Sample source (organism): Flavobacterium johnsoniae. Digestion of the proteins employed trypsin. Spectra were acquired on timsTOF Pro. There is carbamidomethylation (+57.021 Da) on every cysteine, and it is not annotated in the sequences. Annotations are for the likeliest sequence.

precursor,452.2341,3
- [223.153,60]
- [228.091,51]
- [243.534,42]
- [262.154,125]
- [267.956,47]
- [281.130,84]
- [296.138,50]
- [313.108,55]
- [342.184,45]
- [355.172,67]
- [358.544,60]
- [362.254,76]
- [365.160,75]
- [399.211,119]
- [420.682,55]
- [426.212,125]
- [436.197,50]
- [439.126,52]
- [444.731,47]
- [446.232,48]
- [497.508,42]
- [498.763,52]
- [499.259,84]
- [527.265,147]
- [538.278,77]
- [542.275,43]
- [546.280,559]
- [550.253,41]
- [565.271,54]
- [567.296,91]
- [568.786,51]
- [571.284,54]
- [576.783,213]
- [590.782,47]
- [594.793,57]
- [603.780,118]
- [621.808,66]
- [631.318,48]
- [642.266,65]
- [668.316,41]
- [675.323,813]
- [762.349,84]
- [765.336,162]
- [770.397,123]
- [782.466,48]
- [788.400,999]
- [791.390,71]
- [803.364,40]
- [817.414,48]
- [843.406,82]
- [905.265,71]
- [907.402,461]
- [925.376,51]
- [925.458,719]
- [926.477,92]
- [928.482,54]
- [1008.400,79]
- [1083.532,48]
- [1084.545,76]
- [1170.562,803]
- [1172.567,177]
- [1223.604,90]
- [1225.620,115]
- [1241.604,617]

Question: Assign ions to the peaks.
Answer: {"262.15": "y2", "399.21": "y3", "546.28": "y4", "675.32": "y5", "788.40": "y6", "925.46": "y7", "498.76": "y8^2", "1083.53": "y9", "542.28": "y9^2", "1170.56": "y10", "1241.60": "y11", "567.30": "b6", "590.78": "b11^2", "770.40": "y6-18", "576.78": "y10-18^2", "1223.60": "y11-18", "791.39": "b8-18", "538.28": "b10-18^2", "446.23": "parent-18^3", "296.14": "int SAH", "527.27": "int HIEF"}

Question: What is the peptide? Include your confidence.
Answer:
* IASSAHIEFHSR [confident, 99%]

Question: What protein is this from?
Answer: Replicative DNA helicase (SAMN05444388_10320, A0A1M7E2D5), residues 112 to 123; the same sequence is also encoded elsewhere (other genes: 1).

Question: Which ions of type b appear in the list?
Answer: b6 and b11.

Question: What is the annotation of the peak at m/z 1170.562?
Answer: The m/z 1170.562 peak is y10, meaning the last 10 residues (SSAHIEFHSR), charge 1+.

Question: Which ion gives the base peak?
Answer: m/z 788.400 represents y6, namely the last 6 residues (IEFHSR), charge 1+.